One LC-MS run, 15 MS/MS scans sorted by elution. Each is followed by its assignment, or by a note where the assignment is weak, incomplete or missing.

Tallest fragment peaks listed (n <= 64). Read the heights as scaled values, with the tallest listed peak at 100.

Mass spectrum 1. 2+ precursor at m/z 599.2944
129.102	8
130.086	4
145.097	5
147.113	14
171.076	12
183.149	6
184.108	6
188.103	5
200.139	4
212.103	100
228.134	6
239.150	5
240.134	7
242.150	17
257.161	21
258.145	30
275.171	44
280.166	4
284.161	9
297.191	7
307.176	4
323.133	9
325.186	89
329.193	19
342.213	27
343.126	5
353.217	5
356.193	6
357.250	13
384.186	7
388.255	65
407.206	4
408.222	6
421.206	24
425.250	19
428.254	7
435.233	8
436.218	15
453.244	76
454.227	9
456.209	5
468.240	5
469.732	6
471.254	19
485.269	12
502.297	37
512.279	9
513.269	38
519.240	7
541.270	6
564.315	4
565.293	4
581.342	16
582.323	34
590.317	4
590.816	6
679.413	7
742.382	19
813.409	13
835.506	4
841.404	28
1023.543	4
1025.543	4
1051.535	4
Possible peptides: unknown
Neutral mass: 1196.574 Da

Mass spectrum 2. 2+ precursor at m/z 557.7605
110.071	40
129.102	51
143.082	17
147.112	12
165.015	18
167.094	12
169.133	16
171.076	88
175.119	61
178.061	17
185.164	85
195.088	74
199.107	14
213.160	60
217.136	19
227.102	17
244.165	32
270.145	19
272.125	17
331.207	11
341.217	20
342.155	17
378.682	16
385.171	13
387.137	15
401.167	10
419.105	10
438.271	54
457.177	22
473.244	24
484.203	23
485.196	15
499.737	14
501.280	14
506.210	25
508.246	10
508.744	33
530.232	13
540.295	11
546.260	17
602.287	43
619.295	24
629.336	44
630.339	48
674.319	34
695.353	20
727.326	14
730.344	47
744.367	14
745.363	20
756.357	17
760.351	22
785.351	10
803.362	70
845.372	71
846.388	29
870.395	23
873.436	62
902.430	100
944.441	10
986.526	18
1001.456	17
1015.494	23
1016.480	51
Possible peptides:
#1 LMNHLC(+57.02)GNR (prob. 0.90)
PTMs: carbamidomethylation on C6
Elemental formula: C44H75N17O13S2
Source protein: Extracellular matrix protein 1 (ECM1, A0ABI0P3X9)
Residues: 455-463
Species: Bos taurus
Neutral mass: 1113.506 Da
Cleavage: one end was not made by the enzyme
Order not shown by the fragments: G7-N8
Peak identities: 110.071: imm. H; 175.119: y1+; 217.136: a2+; 378.682: y6++; 385.171: b6++; 506.210: y4+; 619.295: y5+; 756.357: y6+; 870.395: y7+; 1001.456: y8+

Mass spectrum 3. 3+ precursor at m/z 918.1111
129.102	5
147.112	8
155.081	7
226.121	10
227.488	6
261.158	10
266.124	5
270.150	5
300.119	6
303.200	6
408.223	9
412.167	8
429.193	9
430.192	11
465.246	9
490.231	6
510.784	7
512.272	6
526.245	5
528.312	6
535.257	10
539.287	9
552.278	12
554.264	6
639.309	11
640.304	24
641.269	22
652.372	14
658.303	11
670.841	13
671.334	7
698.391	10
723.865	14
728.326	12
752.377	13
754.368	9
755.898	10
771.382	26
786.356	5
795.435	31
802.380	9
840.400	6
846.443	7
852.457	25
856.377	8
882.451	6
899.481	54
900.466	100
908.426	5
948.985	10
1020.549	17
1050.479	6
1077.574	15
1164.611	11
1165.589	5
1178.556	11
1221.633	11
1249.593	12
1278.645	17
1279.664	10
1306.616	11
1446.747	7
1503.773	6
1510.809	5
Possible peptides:
#1 GAP(+15.99)GEKGEGGPPGAAGPAGGSGPAGPP(+15.99)GPQGVK (prob. 0.60)
#2 GAPGEKGEGGPP(+15.99)GAAGPAGGSGPAGPP(+15.99)GPQGVK (prob. 0.05)
#3 GAPGEKGEGGP(+15.99)PGAAGPAGGSGPAGPP(+15.99)GPQGVK (prob. 0.05)
Neutral mass: 2751.311 Da
Peak identities, assuming the first: 129.102: y1-H2O+; 147.112: y1+; 155.081: int GP; 226.121: int PQ; 300.119: int P(+15.99)GE; 303.200: y3+; 510.784: y11++; 528.312: y5+; 539.287: y12++; 552.278: int P(+15.99)GPQGV; 554.264: b13++; 698.391: y7+; 723.865: y17++; 752.377: y18++; 786.356: b20-NH3++; 795.435: y8+; 852.457: y9+; 856.377: b10+; 900.466: y22++; 948.985: y23++; 1020.549: y11+; 1050.479: b12+; 1077.574: y12+; 1164.611: y13+; 1178.556: b14+; 1221.633: y14+; 1249.593: b15+; 1278.645: y15+; 1306.616: b16+; 1446.747: y17+; 1503.773: y18+

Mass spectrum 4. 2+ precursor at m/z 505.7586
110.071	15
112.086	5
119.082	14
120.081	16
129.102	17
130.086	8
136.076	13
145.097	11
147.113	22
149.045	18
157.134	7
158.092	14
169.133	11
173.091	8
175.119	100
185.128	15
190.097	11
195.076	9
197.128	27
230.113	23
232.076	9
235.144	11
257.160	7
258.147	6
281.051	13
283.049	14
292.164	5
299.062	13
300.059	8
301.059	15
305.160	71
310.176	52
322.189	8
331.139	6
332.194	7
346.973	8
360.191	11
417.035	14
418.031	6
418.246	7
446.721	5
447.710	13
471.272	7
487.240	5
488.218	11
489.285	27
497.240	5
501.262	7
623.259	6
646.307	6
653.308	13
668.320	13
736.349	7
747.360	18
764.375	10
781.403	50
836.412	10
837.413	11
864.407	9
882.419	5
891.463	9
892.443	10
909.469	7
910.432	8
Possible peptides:
#1 TQLEELQK and a sodium ion in place of a proton (+21.982 Da), position not fixed by the fragments (prob. 0.90)
Source protein: Keratin, type II cytoskeletal 78 (KRT78, A6QNX5)
Residues: 165-172
Species: Bos taurus
Neutral mass: 1009.503 Da
Peak identities: 129.102: y1-H2O+; 130.086: y1-NH3+; 147.113: y1+; 230.113: b2+; 257.160: y2-H2O+; 258.147: y2-NH3+; 446.721: y7-NH3++; 497.240: precursor-NH3++; 623.259: b5+; 668.320: y5+; 736.349: b6+; 764.375: y6-NH3+; 781.403: y6+; 836.412: a7+; 864.407: b7+; 891.463: y7-H2O+; 892.443: y7-NH3+; 909.469: y7+

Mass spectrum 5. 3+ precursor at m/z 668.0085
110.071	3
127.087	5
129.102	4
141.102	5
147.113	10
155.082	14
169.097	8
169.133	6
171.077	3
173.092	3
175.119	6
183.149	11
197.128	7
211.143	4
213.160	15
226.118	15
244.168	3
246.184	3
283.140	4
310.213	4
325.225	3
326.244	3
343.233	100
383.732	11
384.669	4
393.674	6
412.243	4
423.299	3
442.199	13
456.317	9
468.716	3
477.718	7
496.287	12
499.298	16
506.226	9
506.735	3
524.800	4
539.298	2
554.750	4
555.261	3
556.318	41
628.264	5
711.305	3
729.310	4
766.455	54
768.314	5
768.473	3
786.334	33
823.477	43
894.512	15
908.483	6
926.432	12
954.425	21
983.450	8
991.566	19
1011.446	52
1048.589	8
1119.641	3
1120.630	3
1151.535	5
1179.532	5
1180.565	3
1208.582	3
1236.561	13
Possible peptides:
#1 (+26.02)-SGDRGETGPAGPAGPIGPVGAR (prob. 0.65)
Neutral mass: 2001.004 Da
Peak identities: 127.087: int GP-CO; 141.102: int PA-CO; 155.082: int GP; 169.097: int PA; 169.133: int PV-CO; 171.077: b2+; 175.119: y1+; 183.149: int PI-CO; 197.128: int PV; 211.143: int PI; 226.118: int GPA; 283.140: int GPAG; 383.732: y8++; 384.669: b8-H2O++; 393.674: b8++; 412.243: y9++; 442.199: b4+; 468.716: b10-H2O++; 477.718: b10++; 496.287: y11++; 499.298: y5+; 506.226: b11++; 524.800: y12++; 539.298: y6-NH3+; 554.750: b12++; 556.318: y6+; 628.264: b6+; 711.305: b7-H2O+; 729.310: b7+; 766.455: y8+; 768.314: b8-H2O+; 786.334: b8+; 823.477: y9+; 894.512: y10+; 926.432: a10+; 954.425: b10+; 983.450: a11+; 991.566: y11+; 1011.446: b11+; 1048.589: y12+; 1119.641: y13+; 1151.535: a13+; 1179.532: b13+; 1236.561: b14+

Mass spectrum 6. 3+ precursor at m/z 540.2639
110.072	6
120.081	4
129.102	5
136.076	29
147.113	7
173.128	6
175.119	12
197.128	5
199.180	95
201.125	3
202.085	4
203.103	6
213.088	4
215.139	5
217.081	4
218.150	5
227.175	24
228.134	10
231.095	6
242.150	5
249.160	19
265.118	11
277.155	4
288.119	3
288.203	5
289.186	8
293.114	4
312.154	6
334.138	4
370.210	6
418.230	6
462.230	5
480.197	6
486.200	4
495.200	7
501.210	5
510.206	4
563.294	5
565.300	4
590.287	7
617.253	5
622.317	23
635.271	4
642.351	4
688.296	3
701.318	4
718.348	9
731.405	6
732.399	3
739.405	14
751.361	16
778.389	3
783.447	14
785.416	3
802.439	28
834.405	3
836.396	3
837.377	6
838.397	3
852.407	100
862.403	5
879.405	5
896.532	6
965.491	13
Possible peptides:
#1 YENSNN(+0.98)LGTSHLLR (prob. 0.35)
#2 YENSN(+0.98)NLGTSHLLR (prob. 0.30)
#3 YEN(+0.98)SNNLGTSHLLR (prob. 0.15)
Neutral mass: 1617.770 Da
Peak identities, assuming the first: 110.072: imm. H; 136.076: imm. Y; 175.119: y1+; 265.118: a2+; 288.203: y2+; 293.114: b2+; 783.447: y7+; 896.532: y8+

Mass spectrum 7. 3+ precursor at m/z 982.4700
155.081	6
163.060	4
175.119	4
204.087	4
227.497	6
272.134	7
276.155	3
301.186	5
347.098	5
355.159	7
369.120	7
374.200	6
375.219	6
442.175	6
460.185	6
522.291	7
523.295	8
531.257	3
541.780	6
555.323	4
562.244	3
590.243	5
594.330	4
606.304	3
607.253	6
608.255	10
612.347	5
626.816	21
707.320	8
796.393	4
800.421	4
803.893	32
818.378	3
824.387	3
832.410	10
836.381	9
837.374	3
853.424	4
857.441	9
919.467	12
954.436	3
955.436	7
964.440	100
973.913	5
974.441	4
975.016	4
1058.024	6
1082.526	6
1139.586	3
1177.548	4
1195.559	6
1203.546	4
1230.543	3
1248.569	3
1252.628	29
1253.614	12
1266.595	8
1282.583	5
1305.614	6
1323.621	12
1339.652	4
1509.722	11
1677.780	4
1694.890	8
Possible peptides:
#1 GP(+15.99)TGSP(+15.99)GTSGPPGLAGP(+15.99)P(+15.99)GSP(+15.99)GPQGSTGP(+15.99)PGIR (prob. 0.20)
#2 GPTGSP(+15.99)GTSGP(+15.99)PGLAGP(+15.99)P(+15.99)GSP(+15.99)GPQGSTGP(+15.99)PGIR (prob. 0.10)
#3 GPTGSPGTSGP(+15.99)P(+15.99)GLAGP(+15.99)P(+15.99)GSP(+15.99)GPQGSTGP(+15.99)PGIR (prob. 0.10)
Neutral mass: 2944.388 Da
Peak identities, assuming the first: 175.119: y1+; 355.159: int AGP(+15.99)P(+15.99); 541.780: y11++; 555.323: y5+; 612.347: y6+; 626.816: y13++; 800.421: y8+; 857.441: y9+; 1058.024: y23++; 1139.586: y12+; 1177.548: b14-H2O+; 1195.559: b14+; 1248.569: b15-H2O+; 1252.628: y13+; 1266.595: b15+; 1305.614: b16-H2O+; 1323.621: b16+; 1339.652: y14+; 1509.722: y16+

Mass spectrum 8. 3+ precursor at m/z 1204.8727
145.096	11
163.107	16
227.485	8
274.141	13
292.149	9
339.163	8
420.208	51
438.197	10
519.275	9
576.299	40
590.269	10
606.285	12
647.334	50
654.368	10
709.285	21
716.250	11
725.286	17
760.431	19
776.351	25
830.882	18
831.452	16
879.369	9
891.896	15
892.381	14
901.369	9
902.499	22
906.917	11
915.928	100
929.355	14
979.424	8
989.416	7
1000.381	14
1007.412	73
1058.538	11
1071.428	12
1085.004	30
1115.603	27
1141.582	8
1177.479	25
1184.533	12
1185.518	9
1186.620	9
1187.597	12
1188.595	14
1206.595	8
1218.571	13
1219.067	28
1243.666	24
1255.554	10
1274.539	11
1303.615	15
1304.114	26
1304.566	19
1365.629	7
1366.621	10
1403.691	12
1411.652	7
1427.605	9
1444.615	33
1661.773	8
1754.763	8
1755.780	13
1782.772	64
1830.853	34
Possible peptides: no confident match
Neutral mass: 3611.596 Da

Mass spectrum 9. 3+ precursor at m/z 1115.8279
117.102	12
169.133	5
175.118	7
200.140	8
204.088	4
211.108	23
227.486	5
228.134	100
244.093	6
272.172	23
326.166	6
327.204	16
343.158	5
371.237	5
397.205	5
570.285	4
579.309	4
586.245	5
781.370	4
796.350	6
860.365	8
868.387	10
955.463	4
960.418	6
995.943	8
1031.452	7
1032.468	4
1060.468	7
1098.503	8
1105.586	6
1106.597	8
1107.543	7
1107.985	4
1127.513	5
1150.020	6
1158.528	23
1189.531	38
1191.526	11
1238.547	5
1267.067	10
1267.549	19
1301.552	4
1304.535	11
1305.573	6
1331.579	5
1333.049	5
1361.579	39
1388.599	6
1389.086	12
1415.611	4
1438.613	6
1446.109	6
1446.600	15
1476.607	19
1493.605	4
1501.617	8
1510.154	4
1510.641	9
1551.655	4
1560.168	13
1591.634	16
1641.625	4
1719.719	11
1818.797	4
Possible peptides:
#1 VQVQDNEGC(+57.02)PVEATVKDNGN(+0.98)GTYSC(+57.02)SYVPR with an M+1 precursor (prob. 0.90)
PTMs: carbamidomethylation on C9, deamidation on N20 and carbamidomethylation on C25
Elemental formula: C138H214N40O53S2
Neutral mass: 3344.462 Da (M+1 peak)
Order not shown by the fragments: V1-Q2, Q4-D5, N6-N18, G21-T22, C25-Y27
Peak identities: 175.118: y1+; 200.140: a2+; 211.108: b2-NH3+; 228.134: b2+; 244.093: int QD; 272.172: y2+; 327.204: b3+; 343.158: int VQD; 371.237: y3+; 397.205: int PVEA; 570.285: b5+; 781.370: y6+; 796.350: b7-NH3+; 868.387: y7+; 1031.452: y8+; 1189.531: y10+; 1304.535: y11+; 1361.579: y12+; 1510.641: b14-NH3+

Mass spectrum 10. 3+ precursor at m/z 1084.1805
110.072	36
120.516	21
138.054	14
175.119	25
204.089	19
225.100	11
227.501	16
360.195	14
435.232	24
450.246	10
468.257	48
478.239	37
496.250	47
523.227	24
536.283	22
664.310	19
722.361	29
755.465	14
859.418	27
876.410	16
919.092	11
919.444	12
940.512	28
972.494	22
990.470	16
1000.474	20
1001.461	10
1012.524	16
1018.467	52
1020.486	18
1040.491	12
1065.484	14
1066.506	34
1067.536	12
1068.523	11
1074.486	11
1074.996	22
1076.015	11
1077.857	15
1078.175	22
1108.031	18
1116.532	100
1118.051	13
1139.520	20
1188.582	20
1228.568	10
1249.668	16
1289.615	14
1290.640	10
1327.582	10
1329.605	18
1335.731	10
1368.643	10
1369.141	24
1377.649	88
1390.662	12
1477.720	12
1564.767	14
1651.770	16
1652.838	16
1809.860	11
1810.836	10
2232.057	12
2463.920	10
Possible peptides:
#1 SALSHPGGSSHPPDLGTSSSTTSEIHWTPYR with an M+1 precursor (prob. 0.99)
PTMs: none
Elemental formula: C140H209N41O49
Source protein: Vinexin (SORBS3, A0A3Q1M0U3)
Residues: 626-656
Species: Bos taurus
Neutral mass: 3249.520 Da (M+1 peak)
Order not shown by the fragments: S1-H5, P6-S9, S10-H11, P12-D14, G16-T17, P29-Y30
Peak identities: 110.072: imm. H; 175.119: y1+; 225.100: int SH; 435.232: y3+; 468.257: a5+; 478.239: b5-H2O+; 496.250: b5+; 523.227: int PGGSSH; 536.283: y4+; 664.310: b14++; 722.361: y5+; 859.418: y6+; 972.494: y7+; 990.470: a11+; 1000.474: b11-H2O+; 1018.467: b11+; 1074.996: b23++; 1077.857: precursor-H2O+++; 1078.175: precursor-NH3+++; 1108.031: y20-NH3++; 1116.532: y20++; 1139.520: b24++; 1188.582: y9+; 1228.568: y22++; 1289.615: y10+; 1327.582: b14+; 1368.643: y26-H2O++; 1369.141: y26-NH3++; 1377.649: y26++; 1390.662: y11+; 1477.720: y12+; 1564.767: y13+; 1651.770: y14+; 1809.860: y16+; 2232.057: y20+

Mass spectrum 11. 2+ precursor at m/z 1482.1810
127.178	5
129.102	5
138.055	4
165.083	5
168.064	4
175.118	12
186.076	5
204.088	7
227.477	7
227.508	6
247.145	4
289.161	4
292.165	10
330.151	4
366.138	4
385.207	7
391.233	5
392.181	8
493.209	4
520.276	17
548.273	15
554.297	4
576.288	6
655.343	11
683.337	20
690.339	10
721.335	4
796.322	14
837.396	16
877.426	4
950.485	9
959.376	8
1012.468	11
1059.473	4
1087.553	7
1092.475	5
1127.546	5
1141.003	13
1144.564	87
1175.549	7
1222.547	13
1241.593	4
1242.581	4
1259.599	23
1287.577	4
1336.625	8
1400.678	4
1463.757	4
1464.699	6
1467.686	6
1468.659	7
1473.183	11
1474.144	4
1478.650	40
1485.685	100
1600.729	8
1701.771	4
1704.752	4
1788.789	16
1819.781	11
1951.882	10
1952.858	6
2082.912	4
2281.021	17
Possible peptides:
#1 YKVEYPTMYSTDPEN(+0.98)GHIFNC(+57.02)IQR (prob. 0.99)
PTMs: deamidation on N15 and carbamidomethylation on C21
Elemental formula: C131H191N33O42S2
Neutral mass: 2962.347 Da
Order not shown by the fragments: Y1-K2, P13-E14, C21-Q23
Peak identities: 175.118: y1+; 292.165: b2+; 330.151: int PTM; 391.233: b3+; 392.181: int VEY; 493.209: int YPTM; 520.276: b4+; 576.288: y4+; 655.343: a5+; 683.337: b5+; 690.339: y5+; 837.396: y6+; 950.485: y7+; 1012.468: b8+; 1087.553: y8+; 1092.475: y18++; 1127.546: y9-NH3+; 1141.003: y19++; 1144.564: y9+; 1175.549: b9+; 1222.547: y20++; 1242.581: y10-NH3+; 1259.599: y10+; 1467.686: y12-H2O+; 1468.659: y12-NH3+; 1473.183: precursor-H2O++; 1478.650: b12+; 1485.685: y12+; 1600.729: y13+; 1701.771: y14+; 1704.752: b14+; 1788.789: y15+; 1819.781: b15+; 1951.882: y16+; 2082.912: y17+; 2281.021: y19+

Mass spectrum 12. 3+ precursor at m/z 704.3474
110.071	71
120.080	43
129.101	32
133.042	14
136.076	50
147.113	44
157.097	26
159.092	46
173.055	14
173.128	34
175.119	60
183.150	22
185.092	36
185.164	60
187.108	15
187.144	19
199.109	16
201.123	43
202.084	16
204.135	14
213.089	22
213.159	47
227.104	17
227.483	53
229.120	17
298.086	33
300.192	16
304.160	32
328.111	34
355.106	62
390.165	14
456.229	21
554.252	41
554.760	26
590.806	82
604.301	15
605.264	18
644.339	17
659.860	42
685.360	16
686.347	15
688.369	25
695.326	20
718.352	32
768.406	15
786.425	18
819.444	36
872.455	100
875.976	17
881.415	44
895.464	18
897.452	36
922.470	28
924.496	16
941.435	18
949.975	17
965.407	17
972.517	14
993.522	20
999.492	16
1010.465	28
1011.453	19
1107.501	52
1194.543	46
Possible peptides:
#1 DPDIYHHLFWNHFQIK with an M+1 precursor (prob. 0.70)
Neutral mass: 2110.020 Da (M+1 peak)
Peak identities: 110.071: imm. H; 120.080: imm. F; 129.101: y1-H2O+; 136.076: imm. Y; 147.113: y1+; 159.092: imm. W; 185.092: a2+; 213.089: b2+; 328.111: b3+; 685.360: y10++; 786.425: y6+; 972.517: y7+

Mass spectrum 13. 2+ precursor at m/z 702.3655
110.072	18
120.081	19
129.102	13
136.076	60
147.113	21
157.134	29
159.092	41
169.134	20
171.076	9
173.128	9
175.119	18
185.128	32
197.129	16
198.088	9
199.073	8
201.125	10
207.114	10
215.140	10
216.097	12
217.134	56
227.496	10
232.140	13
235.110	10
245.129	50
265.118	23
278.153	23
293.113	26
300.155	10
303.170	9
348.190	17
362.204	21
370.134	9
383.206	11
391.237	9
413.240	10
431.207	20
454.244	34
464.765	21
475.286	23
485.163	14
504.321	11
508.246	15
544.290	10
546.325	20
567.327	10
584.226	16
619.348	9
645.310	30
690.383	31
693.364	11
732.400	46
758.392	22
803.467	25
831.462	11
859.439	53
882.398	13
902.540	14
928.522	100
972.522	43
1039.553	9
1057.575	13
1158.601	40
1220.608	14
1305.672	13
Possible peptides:
#1 QSGNN(+0.98)VIADIIMK (prob. 0.50)
#2 QSGN(+0.98)NVIADIIMK (prob. 0.45)
Source protein: Transmembrane serine protease 11D (TMPRSS11D, F1N205)
Residues: 107-119
Species: Bos taurus
Neutral mass: 1402.716 Da
Peak identities, assuming the first: 129.102: y1-H2O+; 147.113: y1+; 198.088: b2-H2O+; 199.073: b2-NH3+; 216.097: b2+; 245.129: a3+; 278.153: y2+; 300.155: int IAD; 370.134: b4-NH3+; 391.237: y3+; 413.240: int IADI; 485.163: b5-NH3+; 504.321: y4+; 584.226: b6-NH3+; 619.348: y5+; 690.383: y6+; 693.364: precursor-H2O++; 803.467: y7+; 882.398: b9-H2O+; 902.540: y8+

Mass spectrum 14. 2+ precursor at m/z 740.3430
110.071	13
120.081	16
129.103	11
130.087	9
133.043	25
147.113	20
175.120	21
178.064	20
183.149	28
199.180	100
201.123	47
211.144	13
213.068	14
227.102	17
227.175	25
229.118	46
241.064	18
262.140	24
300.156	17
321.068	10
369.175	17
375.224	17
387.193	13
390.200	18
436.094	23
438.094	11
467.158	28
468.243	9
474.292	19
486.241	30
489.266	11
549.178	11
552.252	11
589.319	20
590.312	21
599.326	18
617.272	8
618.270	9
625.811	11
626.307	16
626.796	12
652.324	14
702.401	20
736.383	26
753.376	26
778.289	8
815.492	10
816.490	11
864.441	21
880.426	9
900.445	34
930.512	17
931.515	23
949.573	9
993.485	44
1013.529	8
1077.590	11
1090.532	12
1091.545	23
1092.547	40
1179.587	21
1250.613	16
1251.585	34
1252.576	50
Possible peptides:
#1 C(+39.99)PEPLFTYVNEK (prob. 0.75)
Neutral mass: 1478.671 Da
Peak identities: 120.081: imm. F; 129.103: y1-H2O+; 130.087: y1-NH3+; 147.113: y1+; 213.068: a2+; 241.064: b2+; 390.200: y3+; 467.158: b4+; 489.266: y4+; 652.324: y5+; 753.376: y6+; 900.445: y7+; 1013.529: y8+

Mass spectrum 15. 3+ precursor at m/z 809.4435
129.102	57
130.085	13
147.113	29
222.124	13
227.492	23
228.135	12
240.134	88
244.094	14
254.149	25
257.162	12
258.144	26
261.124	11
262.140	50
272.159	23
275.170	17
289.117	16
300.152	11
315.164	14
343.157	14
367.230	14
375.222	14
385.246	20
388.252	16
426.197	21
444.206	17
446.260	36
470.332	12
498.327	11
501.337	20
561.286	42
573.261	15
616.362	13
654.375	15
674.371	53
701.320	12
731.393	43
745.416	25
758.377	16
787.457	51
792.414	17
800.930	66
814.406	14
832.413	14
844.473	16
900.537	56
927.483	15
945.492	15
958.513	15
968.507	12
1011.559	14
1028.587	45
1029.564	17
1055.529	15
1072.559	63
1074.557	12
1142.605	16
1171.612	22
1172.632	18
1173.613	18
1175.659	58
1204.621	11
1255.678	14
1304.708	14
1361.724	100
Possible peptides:
#1 IGTIISSLNENLVNNLN(+0.98)DILQK (prob. 0.99)
PTMs: deamidation on N17
Elemental formula: C105H180N28O37
Source protein: BPI fold containing family A, member 2C (BSP30C, Q0PH99)
Residues: 223-244
Species: Bos taurus
Neutral mass: 2425.309 Da
Order not shown by the fragments: I1-T3, S6-N11
Peak identities: 129.102: y1-H2O+; 130.085: y1-NH3+; 147.113: y1+; 254.149: b3-H2O+; 257.162: y2-H2O+; 258.144: y2-NH3+; 272.159: b3+; 275.170: y2+; 315.164: int SLN; 343.157: int NLN(+0.98); 367.230: b4-H2O+; 385.246: b4+; 388.252: y3+; 444.206: int SLNE; 470.332: a5+; 498.327: b5+; 501.337: y4+; 616.362: y5+; 654.375: b7-H2O+; 731.393: y6+; 844.473: y7+; 958.513: y8+; 1055.529: y9-NH3+; 1072.559: y9+; 1142.605: b11+; 1171.612: y10+; 1255.678: b12+

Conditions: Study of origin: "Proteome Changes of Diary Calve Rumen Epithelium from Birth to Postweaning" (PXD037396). The sample analysed here came from Bos taurus. Protein cleavage by trypsin. Measured on Q Exactive HF (HCD).